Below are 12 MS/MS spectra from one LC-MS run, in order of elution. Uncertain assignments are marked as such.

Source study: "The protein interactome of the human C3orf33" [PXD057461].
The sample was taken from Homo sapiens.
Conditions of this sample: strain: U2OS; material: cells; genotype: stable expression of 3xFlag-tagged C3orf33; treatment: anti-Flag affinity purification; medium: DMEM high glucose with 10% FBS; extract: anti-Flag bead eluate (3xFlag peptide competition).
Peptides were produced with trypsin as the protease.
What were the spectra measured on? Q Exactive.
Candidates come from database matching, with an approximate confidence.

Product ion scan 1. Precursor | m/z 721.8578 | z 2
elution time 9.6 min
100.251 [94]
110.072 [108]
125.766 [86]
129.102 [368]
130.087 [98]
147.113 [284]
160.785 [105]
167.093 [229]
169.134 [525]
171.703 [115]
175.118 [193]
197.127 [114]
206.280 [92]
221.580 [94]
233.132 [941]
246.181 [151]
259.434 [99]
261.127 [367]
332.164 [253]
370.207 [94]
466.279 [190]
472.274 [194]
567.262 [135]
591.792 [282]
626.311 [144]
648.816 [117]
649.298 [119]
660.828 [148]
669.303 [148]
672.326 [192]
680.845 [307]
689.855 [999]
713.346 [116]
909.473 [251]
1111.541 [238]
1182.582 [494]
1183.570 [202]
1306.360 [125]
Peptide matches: {"M[+15.9949]IASDSH[+57.0215]RPEVK": "moderate"}
Precursor neutral mass: 1441.701 Da
Annotated peaks:
147.11	y1
246.18	y2
472.27	y4
909.47	y7
1111.54	y9
1182.58	y10
591.79	y10(2+)
261.13	b2
332.16	b3
129.10	y1-18
130.09	y1-17
197.13	b2-64
233.13	a2
689.86	prec-64(2+)
713.35	prec-17(2+)
110.07	Imm-H

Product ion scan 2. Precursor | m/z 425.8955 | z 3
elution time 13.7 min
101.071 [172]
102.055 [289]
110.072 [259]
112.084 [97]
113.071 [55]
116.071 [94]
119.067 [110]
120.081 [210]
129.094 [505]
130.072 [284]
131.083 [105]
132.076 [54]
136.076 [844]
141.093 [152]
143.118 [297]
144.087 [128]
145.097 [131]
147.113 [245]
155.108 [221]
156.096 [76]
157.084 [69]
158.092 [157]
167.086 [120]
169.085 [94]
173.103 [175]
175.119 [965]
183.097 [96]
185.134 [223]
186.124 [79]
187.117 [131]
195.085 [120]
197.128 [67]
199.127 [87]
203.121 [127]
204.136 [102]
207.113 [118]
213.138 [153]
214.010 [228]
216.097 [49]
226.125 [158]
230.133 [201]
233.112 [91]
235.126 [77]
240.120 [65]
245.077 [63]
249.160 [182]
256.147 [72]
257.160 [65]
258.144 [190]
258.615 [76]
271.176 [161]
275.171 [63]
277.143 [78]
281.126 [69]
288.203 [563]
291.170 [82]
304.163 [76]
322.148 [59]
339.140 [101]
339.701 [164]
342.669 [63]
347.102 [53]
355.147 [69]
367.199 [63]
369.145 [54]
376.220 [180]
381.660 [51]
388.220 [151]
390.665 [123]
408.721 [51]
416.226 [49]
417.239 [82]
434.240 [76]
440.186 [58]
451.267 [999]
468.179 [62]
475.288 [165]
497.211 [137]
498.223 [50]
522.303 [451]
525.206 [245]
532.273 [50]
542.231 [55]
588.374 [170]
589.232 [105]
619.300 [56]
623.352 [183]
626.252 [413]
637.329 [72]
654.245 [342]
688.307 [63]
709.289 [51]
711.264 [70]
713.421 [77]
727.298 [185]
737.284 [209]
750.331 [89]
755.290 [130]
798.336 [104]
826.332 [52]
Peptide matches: {"[+57.0215]-GKDC[+57.0215]AVIVTQK": "very low", "GKD[+57.0215]C[+57.0215]AVIVTQK": "very low"}
The doubt is over which residue is modified.
Precursor neutral mass: 1274.665 Da
Annotated peaks for the first candidate:
147.11	y1
275.17	y2
376.22	y3
475.29	y4
588.37	y5
589.23	b5
688.31	b6
257.16	y2-18
258.14	y2-17
113.07	b2-18(2+)
101.07	Imm-Q

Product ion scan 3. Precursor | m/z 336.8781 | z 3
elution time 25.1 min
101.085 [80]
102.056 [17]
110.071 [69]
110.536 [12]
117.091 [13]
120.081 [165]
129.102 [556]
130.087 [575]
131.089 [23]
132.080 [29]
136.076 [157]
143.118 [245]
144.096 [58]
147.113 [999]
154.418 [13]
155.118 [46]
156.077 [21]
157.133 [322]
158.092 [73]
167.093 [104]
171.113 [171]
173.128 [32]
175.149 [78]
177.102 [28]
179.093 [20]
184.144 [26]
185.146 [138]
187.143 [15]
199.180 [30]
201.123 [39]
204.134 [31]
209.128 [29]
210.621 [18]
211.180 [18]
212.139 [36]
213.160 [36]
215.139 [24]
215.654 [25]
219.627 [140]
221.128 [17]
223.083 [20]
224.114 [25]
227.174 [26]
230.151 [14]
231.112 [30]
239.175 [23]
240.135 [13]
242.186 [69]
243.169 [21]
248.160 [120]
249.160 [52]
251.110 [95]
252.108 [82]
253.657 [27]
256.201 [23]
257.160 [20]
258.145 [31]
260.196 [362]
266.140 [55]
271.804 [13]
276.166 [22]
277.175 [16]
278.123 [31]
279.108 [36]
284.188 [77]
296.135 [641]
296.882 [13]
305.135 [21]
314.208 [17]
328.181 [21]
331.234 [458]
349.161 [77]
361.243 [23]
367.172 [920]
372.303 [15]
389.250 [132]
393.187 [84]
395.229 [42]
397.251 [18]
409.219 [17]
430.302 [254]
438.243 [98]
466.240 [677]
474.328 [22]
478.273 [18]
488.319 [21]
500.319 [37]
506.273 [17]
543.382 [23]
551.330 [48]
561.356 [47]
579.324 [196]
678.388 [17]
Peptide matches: {"TH[+57.0215]AVLVALK": "low", "[+57.0215]-THAVLVALK": "very low"}
The doubt is over which residue is modified.
Precursor neutral mass: 1007.612 Da
Annotated peaks for the first candidate:
147.11	y1
260.20	y2
331.23	y3
430.30	y4
215.65	y4(2+)
543.38	y5
296.14	b2
367.17	b3
466.24	b4
579.32	b5
678.39	b6
129.10	y1-18
130.09	y1-17
242.19	y2-18
243.17	y2-17
314.21	y3-17
278.12	b2-18
349.16	b3-18
438.24	a4
551.33	a5
143.12	int AV-28
171.11	int AV
213.16	int VL
478.27	int H[+57.0215]AVL
110.07	Imm-H
131.09	y1-17 iso1

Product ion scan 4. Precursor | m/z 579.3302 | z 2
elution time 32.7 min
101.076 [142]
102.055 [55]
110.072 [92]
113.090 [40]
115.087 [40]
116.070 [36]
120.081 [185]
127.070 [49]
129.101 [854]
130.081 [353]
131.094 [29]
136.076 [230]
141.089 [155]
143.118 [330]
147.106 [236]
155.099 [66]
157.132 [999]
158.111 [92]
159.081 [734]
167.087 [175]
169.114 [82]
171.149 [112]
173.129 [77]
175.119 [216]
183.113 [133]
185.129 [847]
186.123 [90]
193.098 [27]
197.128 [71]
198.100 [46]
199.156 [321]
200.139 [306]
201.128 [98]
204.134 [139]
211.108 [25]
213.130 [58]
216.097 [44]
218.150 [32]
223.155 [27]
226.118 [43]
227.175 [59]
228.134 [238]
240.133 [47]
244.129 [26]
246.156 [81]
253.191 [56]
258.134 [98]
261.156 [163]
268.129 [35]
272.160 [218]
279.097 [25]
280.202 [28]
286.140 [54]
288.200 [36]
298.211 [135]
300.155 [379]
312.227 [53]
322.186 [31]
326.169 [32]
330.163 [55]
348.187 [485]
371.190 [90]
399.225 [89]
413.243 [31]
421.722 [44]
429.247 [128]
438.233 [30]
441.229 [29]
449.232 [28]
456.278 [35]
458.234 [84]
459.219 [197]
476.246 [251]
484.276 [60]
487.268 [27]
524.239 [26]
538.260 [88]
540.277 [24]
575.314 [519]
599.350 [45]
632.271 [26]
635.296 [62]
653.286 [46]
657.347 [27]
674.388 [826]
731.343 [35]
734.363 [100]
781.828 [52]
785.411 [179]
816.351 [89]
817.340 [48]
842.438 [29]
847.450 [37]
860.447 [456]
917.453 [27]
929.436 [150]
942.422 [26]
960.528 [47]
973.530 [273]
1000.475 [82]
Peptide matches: {"ALLE[+57.0215]VVQSGGK": "high"}
Modified residues: carbamidomethylation on E4 | Calculated monoisotopic mass: 1156.6452 Da | Precursor neutral mass: 1156.646 Da
Annotated peaks:
204.13	y2
261.16	y3
348.19	y4
476.25	y5
575.31	y6
674.39	y7
860.45	y8
973.53	y9
487.27	y9(2+)
185.13	b2
298.21	b3
484.28	b4
129.10	y1-18
186.12	y2-18
244.13	y3-17
458.23	y5-18
459.22	y5-17
842.44	y8-18
421.72	y8-18(2+)
280.20	b3-18
157.13	a2
456.28	a4
399.23	int LE[+57.0215]V

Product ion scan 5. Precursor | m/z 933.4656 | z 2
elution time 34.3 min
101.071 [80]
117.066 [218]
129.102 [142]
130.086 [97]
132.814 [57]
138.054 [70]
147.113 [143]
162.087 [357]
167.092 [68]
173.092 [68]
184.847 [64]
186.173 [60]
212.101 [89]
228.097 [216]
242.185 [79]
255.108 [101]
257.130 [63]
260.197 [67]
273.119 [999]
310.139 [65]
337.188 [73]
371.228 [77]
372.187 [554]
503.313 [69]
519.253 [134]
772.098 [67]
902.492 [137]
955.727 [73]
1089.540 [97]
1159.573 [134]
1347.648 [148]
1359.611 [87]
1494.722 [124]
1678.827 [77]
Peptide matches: {"[+57.0215]-SQVFSTAADGQTQVEIK": "low"}
Precursor neutral mass: 1864.917 Da
Annotated peaks:
147.11	y1
260.20	y2
902.49	y8
273.12	b2
372.19	b3
519.25	b4
129.10	y1-18
130.09	y1-17
242.19	y2-18
371.23	y3-18
255.11	b2-18
117.07	a1
173.09	int TA
101.07	Imm-Q

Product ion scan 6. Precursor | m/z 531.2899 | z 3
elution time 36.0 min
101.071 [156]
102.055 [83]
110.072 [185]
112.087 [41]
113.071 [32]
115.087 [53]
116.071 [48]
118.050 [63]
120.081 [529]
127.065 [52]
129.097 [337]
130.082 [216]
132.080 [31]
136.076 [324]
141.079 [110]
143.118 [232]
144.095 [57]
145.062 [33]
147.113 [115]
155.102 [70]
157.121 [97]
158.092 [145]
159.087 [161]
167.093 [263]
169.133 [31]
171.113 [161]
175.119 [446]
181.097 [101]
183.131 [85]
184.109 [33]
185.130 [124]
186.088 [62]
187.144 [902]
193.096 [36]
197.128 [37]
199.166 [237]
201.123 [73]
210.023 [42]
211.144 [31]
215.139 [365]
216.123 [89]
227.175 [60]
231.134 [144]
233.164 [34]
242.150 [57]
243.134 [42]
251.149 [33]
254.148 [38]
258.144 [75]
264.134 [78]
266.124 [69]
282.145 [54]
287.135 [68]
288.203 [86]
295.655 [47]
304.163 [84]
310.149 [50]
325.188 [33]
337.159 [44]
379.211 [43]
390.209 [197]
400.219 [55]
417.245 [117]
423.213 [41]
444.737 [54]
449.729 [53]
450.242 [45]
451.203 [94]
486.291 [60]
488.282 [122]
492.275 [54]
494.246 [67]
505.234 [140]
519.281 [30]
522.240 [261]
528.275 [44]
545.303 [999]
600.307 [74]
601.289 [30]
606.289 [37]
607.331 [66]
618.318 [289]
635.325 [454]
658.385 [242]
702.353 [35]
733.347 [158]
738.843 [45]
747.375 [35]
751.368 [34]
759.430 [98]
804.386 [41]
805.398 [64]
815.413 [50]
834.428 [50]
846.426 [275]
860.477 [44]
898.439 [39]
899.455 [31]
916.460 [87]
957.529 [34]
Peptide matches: {"NAAH[+57.0215]ALPTTLGALER": "moderate", "[+57.0215]-NAAHALPTTLGALER": "very low"}
The doubt is over which residue is modified.
Precursor neutral mass: 1590.848 Da
Annotated peaks for the first candidate:
175.12	y1
304.16	y2
417.25	y3
488.28	y4
545.30	y5
658.39	y6
759.43	y7
860.48	y8
957.53	y9
186.09	b2
451.20	b4
522.24	b5
635.33	b6
287.14	y2-17
400.22	y3-17
528.28	y5-17
815.41	b8-18
916.46	b9-18
158.09	a2
494.25	a5
607.33	a6
242.15	int LGA
337.16	int AAH[+57.0215]
379.21	int H[+57.0215]AL
450.24	int AH[+57.0215]AL
102.06	Imm-E
110.07	Imm-H
112.09	Imm-R-17

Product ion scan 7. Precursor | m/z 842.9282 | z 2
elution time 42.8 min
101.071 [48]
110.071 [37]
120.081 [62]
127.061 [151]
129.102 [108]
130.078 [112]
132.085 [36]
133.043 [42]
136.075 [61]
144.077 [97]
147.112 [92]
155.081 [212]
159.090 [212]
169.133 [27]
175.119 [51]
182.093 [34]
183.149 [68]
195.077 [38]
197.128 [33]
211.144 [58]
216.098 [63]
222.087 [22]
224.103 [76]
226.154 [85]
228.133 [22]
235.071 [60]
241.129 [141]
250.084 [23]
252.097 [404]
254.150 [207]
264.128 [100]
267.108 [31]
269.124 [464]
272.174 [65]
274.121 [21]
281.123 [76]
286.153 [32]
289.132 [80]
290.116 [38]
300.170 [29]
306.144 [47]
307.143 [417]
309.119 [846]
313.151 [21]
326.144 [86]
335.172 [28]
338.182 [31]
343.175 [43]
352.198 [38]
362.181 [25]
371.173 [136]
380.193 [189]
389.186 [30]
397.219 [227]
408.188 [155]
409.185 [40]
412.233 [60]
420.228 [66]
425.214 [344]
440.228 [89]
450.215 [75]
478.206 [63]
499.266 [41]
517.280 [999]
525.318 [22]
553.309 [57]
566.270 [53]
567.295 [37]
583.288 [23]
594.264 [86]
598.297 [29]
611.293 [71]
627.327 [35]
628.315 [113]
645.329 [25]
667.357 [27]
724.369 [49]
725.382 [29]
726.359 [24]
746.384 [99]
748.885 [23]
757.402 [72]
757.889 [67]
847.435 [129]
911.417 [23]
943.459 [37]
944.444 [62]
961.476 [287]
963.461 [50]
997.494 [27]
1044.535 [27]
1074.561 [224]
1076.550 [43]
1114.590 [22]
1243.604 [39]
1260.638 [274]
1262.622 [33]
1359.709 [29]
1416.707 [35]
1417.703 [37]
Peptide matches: {"[+57.0215]-NPGVWLNTTQPLC[+57.0215]K": "low"}
Precursor neutral mass: 1683.842 Da
Annotated peaks:
147.11	y1
307.14	y2
420.23	y3
517.28	y4
746.38	y6
847.44	y7
961.48	y8
1074.56	y9
1260.64	y10
1359.71	y11
757.40	y13(2+)
269.12	b2
326.14	b3
425.21	b4
611.29	b5
724.37	b6
129.10	y1-18
289.13	y2-18
290.12	y2-17
499.27	y4-18
628.32	y5-17
943.46	y8-18
944.44	y8-17
1243.60	y10-17
748.89	y13-17(2+)
252.10	b2-17
309.12	b3-17
408.19	b4-17
594.26	b5-17
144.08	a1
241.13	a2
397.22	a4
155.08	int PG
183.15	int PL-28
211.14	int PL
216.10	int NT
228.13	int LN
254.15	int PGV
272.17	int WL-28
274.12	int LC[+57.0215]
286.15	int VW
300.17	int WL
343.18	int GVW
371.17	int PLC[+57.0215]
440.23	int PGVW
553.31	int PGVWL
667.36	int PGVWLN
101.07	Imm-Q
133.04	Imm-C(cam)
159.09	Imm-W

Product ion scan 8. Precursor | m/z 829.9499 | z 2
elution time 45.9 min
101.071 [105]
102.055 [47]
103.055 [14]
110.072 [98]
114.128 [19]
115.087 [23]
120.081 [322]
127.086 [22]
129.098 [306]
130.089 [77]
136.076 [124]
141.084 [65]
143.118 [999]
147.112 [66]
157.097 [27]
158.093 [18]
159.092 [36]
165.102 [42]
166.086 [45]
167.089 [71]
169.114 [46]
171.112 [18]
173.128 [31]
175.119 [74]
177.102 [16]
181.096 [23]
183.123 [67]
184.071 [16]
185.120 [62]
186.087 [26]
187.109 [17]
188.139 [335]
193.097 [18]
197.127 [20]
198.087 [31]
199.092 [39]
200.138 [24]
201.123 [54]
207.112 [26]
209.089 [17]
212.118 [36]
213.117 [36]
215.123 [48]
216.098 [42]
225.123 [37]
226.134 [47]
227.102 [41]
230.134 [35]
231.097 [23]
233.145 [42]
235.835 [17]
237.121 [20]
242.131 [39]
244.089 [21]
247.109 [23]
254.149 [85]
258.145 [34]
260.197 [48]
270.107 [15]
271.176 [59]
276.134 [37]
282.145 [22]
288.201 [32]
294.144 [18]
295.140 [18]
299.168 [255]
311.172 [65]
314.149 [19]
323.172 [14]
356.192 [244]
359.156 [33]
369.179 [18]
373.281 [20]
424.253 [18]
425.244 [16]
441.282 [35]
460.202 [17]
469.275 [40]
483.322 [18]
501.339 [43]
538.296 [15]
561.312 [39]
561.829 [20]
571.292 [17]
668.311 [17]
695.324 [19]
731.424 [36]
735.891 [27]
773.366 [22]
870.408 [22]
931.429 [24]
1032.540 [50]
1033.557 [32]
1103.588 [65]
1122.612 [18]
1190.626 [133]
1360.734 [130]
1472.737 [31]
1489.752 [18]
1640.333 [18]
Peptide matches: {"[+57.0215]-LQGLSASDVTEQIIK": "high"}
Modified residues: carbamidomethylation on the N-terminus | Calculated monoisotopic mass: 1657.8887 Da | Precursor neutral mass: 1657.885 Da
Annotated peaks:
147.11	y1
260.20	y2
373.28	y3
501.34	y4
731.42	y6
1032.54	y9
1103.59	y10
1190.63	y11
1360.73	y13
171.11	b1
299.17	b2
356.19	b3
469.28	b4
130.09	y1-17
735.89	y14-18(2+)
282.15	b2-17
538.30	b5-18
143.12	a1
271.18	a2
441.28	a4
258.15	int GLS
359.16	int TEQ
101.07	Imm-Q
102.06	Imm-E

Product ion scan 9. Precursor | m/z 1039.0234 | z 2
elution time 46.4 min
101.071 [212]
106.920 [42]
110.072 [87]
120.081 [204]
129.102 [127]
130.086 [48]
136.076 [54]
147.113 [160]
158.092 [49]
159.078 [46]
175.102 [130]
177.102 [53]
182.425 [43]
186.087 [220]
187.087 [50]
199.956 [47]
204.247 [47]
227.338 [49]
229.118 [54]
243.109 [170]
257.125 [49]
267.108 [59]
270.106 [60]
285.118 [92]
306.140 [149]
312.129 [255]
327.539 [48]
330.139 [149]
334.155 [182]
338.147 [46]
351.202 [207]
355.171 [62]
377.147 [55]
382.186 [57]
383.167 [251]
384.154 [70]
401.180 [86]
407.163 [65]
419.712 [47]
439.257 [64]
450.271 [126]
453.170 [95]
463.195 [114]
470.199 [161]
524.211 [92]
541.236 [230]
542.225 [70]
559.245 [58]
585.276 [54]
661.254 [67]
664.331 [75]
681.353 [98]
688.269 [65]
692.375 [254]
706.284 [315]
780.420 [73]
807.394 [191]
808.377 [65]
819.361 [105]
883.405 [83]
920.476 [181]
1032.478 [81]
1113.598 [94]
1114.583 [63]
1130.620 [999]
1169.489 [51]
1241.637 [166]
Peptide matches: {"[+57.0215]-AGGSASAM[+15.9949]LQPLLDNQVGFK": "moderate"}
Precursor neutral mass: 2076.032 Da
Annotated peaks:
147.11	y1
351.20	y3
450.27	y4
692.38	y6
807.39	y7
920.48	y8
1130.62	y10
186.09	b2
243.11	b3
330.14	b4
401.18	b5
559.25	b7
706.28	b8
819.36	b9
129.10	y1-18
130.09	y1-17
1113.60	y10-17
1241.64	y11-17
312.13	b4-18
383.17	b5-18
470.20	b6-18
541.24	b7-18
688.27	b8-18
101.07	a1
158.09	a2
159.08	int SA
229.12	int LD
377.15	int ASAM[+15.9949]
439.26	int PLLD
681.35	int PLLDNQ
120.08	Imm-F

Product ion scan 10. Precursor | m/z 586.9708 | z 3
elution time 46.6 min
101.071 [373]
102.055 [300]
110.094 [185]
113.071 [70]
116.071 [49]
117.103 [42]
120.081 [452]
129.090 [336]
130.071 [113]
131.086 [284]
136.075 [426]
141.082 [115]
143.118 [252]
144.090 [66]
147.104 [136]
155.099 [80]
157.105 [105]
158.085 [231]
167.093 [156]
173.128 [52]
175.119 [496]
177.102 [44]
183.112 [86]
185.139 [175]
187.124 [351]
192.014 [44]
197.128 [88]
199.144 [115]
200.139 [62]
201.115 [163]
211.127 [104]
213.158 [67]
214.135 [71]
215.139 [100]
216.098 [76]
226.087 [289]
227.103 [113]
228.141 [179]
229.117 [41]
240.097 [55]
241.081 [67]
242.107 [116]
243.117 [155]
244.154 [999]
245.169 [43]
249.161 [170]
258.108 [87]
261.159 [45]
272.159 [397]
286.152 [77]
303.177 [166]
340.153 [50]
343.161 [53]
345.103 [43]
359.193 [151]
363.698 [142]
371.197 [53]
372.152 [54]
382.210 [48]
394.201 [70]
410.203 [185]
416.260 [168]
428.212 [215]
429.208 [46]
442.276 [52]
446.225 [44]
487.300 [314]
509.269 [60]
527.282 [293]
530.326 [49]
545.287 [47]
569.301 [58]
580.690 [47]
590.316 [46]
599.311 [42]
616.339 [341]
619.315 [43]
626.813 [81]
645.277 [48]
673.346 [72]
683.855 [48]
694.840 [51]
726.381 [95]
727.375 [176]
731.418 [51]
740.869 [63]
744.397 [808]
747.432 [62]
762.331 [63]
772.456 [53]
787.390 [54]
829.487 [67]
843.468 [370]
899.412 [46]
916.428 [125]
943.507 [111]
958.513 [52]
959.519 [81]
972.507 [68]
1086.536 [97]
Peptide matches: unassigned
Precursor neutral mass: 1757.891 Da

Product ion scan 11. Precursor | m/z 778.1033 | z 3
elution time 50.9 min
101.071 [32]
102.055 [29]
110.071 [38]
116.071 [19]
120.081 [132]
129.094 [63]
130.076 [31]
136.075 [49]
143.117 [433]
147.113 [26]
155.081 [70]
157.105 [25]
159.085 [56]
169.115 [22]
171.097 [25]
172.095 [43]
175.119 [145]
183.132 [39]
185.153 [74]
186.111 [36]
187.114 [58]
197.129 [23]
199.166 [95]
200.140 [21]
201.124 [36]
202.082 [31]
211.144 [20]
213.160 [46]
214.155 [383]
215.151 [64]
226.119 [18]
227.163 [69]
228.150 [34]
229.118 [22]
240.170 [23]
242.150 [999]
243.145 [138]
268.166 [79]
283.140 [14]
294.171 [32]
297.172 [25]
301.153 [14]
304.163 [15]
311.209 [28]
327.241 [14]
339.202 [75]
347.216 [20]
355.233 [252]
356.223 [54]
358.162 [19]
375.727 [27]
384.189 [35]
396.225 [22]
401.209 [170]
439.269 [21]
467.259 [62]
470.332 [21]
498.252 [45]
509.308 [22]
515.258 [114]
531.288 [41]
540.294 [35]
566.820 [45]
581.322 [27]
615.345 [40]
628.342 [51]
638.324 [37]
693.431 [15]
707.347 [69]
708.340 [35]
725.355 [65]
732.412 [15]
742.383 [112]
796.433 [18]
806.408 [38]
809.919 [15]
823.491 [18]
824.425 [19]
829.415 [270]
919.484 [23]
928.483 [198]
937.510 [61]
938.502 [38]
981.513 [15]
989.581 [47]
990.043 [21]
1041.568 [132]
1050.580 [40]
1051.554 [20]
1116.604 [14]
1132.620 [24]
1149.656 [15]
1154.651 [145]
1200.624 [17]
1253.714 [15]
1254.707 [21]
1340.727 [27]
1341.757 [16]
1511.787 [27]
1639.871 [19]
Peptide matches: {"[+57.0215]-IAIPGLAGAGNSVLLVSNLNPER": "moderate"}
Precursor neutral mass: 2331.288 Da
Annotated peaks:
175.12	y1
304.16	y2
401.21	y3
515.26	y4
628.34	y5
742.38	y6
829.42	y7
928.48	y8
1041.57	y9
1154.65	y10
1253.71	y11
1639.87	y16
242.15	b2
355.23	b3
509.31	b5
693.43	b7
384.19	y3-17
725.36	y6-17
143.12	a1
214.16	a2
327.24	a3
155.08	int PG
202.08	int NS
211.14	int IP
213.16	int VL
268.17	int IPG
283.14	int NSV-18
301.15	int NSV
339.20	int AIPG
396.23	int PGLAG
467.26	int PGLAGA
102.06	Imm-E
1254.71	y11 iso1

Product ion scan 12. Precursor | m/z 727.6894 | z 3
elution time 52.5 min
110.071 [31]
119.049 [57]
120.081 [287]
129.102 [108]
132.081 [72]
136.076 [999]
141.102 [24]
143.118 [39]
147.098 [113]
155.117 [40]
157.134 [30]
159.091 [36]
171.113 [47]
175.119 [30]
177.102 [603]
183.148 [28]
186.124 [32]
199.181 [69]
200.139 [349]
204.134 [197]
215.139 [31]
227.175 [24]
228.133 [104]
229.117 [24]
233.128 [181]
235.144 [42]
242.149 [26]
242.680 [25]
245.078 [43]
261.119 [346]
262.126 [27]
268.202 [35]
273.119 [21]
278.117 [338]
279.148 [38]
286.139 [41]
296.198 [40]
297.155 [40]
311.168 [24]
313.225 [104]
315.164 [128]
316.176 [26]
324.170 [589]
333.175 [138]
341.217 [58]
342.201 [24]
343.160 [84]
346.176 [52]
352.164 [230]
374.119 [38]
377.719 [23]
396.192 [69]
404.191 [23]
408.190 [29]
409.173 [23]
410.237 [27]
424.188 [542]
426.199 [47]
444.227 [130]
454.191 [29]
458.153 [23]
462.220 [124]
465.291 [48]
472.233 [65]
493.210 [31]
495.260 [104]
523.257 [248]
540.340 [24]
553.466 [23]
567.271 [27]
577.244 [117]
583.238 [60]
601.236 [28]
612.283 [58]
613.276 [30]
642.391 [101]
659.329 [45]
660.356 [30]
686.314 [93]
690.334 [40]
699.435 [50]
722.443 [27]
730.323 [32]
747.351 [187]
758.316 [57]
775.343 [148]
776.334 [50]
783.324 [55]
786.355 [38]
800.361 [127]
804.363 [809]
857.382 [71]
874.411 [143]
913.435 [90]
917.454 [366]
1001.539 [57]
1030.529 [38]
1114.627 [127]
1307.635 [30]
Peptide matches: {"[+57.0215]-FFPYYVYNIIGGLDEEGK": "moderate"}
Precursor neutral mass: 2180.046 Da
Annotated peaks:
204.13	y2
333.18	y3
462.22	y4
577.24	y5
690.33	y6
747.35	y7
804.36	y8
917.45	y9
1030.53	y10
1307.64	y12
352.16	b2
612.28	b4
775.34	b5
874.41	b6
129.10	y1-18
186.12	y2-18
315.16	y3-18
730.32	y7-17
786.36	y8-18
177.10	a1
324.17	a2
143.12	int IG-28
171.11	int IG
199.18	int II-28
200.14	int NI-28
227.18	int II
228.13	int NI
229.12	int LD
245.08	int DE
286.14	int GLD
341.22	int NII
343.16	int GGLD
374.12	int DEE
408.19	int FPY
424.19	int PYY
426.20	int YYV
523.26	int PYYV
686.31	int PYYVY
800.36	int PYYVYN
120.08	Imm-F
136.08	Imm-Y